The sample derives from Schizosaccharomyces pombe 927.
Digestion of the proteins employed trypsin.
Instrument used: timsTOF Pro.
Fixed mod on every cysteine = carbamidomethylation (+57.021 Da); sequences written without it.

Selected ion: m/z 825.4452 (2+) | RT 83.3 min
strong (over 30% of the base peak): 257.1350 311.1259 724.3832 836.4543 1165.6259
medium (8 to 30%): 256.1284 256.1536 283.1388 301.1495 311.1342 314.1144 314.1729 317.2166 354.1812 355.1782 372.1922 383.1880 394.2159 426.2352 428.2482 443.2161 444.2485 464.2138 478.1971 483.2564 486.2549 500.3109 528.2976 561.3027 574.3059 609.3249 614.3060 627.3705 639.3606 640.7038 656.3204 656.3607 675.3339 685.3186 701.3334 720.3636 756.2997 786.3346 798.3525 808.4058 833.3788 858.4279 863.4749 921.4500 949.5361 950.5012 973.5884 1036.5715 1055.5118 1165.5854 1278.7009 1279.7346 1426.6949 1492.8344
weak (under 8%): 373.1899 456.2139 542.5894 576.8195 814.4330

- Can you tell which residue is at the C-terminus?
  K, that is, lysine.

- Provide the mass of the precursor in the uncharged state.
  That works out to 1648.876 Da: (m/z − 1.00728) × 2.

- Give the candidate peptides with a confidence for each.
  ASAAAIESLINYEAVK
Probability: 99%

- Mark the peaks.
  317.2166 y3
609.3249 y5
836.4543 y7
949.5361 y8
1036.5715 y9
1165.6259 y10
1278.7009 y11
301.1495 b4
372.1922 b5
614.3060 b7
701.3334 b8
814.4330 b9
428.2482 y4-H2O
574.3059 y10-H2O++
283.1388 b4-H2O
354.1812 b5-H2O
314.1729 int. AIE
478.1971 int. NYEA

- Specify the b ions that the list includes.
  b4, b5, b7, b8 and b9.

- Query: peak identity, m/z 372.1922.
  The signal at m/z 372.1922 corresponds to b5, namely the first 5 residues (ASAAA), charge 1+.

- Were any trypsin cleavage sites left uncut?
  No missed sites.